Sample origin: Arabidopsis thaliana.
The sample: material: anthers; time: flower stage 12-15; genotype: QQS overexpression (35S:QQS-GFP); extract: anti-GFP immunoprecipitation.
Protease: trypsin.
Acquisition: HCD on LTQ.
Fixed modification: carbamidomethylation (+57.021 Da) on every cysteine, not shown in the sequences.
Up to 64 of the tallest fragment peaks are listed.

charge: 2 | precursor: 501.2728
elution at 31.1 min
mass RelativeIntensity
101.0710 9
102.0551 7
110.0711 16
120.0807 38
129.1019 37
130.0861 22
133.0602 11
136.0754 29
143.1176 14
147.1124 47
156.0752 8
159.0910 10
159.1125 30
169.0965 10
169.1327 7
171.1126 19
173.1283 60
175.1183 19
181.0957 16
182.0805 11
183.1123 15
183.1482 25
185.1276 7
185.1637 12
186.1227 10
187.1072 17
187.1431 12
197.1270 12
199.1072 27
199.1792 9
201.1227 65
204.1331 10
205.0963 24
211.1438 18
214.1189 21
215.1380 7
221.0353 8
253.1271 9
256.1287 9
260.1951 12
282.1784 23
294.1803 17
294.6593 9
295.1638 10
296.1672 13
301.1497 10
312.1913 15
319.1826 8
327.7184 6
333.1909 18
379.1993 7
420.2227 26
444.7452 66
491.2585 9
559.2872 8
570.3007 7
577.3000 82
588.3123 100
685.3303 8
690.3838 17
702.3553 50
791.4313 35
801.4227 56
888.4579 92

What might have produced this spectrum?
ISVNPASWK (confidence 0.99)

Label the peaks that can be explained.
ion	m/z
y1-H2O	129.1019
y1-NH3	130.0861
y1	147.1124
imm W	159.0910
int SV-CO	159.1125
int PA	169.0965
a2	173.1283
b2-H2O	183.1123
int VN-CO	186.1227
int SV	187.1072
b2	201.1227
int VN	214.1189
int PAS	256.1287
b3-H2O	282.1784
y5²⁺	294.6593
int SVN	301.1497
y2	333.1909
y3	420.2227
y4	491.2585
y5-H2O	570.3007
y5	588.3123
y6-NH3	685.3303
y6	702.3553
y7	801.4227
y8	888.4579

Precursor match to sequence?
We calculate m/z 501.2744, so the error is -3.1 ppm.